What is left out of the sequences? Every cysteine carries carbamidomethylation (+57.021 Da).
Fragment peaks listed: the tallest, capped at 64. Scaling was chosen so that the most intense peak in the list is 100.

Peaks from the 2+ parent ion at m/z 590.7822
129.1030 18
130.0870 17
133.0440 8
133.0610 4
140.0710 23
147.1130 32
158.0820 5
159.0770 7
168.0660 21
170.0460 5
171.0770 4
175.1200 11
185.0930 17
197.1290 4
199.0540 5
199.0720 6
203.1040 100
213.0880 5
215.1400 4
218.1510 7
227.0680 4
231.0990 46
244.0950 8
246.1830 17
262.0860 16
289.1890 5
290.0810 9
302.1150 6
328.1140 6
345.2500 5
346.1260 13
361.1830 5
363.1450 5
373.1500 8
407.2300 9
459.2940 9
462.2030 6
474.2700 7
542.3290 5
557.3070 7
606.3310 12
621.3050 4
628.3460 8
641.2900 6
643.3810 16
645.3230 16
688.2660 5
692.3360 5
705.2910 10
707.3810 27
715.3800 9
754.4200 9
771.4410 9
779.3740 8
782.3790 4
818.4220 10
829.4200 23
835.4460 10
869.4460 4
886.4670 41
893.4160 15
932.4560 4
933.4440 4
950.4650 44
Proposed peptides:
- TEDQTM[Oxidation]NVVK (firm)
PTMs: oxidation on M6
Elemental formula: C47H81N13O20S
Monoisotopic mass: 1179.5442 Da
Precursor error: +4.8 ppm
Matched intensity: 60%
Bond coverage: 8 of 9
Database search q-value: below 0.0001
Neutral mass: 1179.550 Da
Assignments: y1-H2O at 129.10, y1-NH3 at 130.09, y1 at 147.11, a2 at 203.10, b2-H2O at 213.09, b2 at 231.10, internal-DQ at 244.10, y2 at 246.18, internal-M[Oxidation]N at 262.09, b3-H2O at 328.11, y3 at 345.25, b3 at 346.13, y4 at 459.29, internal-TM[Oxidation]NV at 462.20, y5-CH4SO at 542.33, y5 at 606.33, y6-CH4SO at 643.38, y6 at 707.38, y7-CH4SO at 771.44, y7-NH3 at 818.42, y7 at 835.45, y8-CH4SO at 886.47, y8-H2O at 932.46, y8-NH3 at 933.44, y8 at 950.47

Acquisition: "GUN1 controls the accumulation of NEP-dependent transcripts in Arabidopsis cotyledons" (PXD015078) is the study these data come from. Source species: Arabidopsis thaliana. The protease here was trypsin. Measured on Q Exactive.